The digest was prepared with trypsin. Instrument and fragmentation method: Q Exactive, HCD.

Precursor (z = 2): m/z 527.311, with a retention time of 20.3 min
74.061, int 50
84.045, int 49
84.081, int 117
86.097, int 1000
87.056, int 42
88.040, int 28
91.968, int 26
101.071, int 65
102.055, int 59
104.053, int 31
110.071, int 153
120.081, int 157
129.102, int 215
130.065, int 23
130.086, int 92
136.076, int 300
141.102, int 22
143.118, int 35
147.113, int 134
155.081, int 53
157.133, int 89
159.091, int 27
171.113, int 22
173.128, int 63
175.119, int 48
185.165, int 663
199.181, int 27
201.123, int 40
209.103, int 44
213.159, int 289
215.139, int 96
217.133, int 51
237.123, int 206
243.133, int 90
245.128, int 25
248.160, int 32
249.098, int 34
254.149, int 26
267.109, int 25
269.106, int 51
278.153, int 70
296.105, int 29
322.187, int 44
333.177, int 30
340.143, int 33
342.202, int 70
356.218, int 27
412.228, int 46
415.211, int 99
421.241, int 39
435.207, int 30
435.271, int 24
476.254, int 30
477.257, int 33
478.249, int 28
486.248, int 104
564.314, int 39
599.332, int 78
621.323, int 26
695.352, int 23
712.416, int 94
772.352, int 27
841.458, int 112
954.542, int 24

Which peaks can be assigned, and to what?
[(84.045, "immonium E-H2O"), (84.081, "immonium K-NH3"), (86.097, "immonium L/I"), (102.055, "immonium E"), (104.053, "immonium M"), (110.071, "immonium H"), (129.102, "y(1)-H2O"), (130.086, "y(1)-NH3"), (147.113, "y(1)"), (185.165, "a(2)"), (209.103, "int(HA)"), (213.159, "b(2)"), (215.139, "int(EL-CO)"), (243.133, "int(EL)"), (278.153, "y(2)"), (322.187, "int(LHA)"), (340.143, "int(HAM)"), (342.202, "b(3)"), (356.218, "int(ELL)"), (412.228, "y(7)-H2O 2+"), (435.271, "int(LLHA)"), (486.248, "y(4)"), (599.332, "y(5)"), (712.416, "y(6)"), (841.458, "y(7)")]

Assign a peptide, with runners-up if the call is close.
LVELLHAMK 98%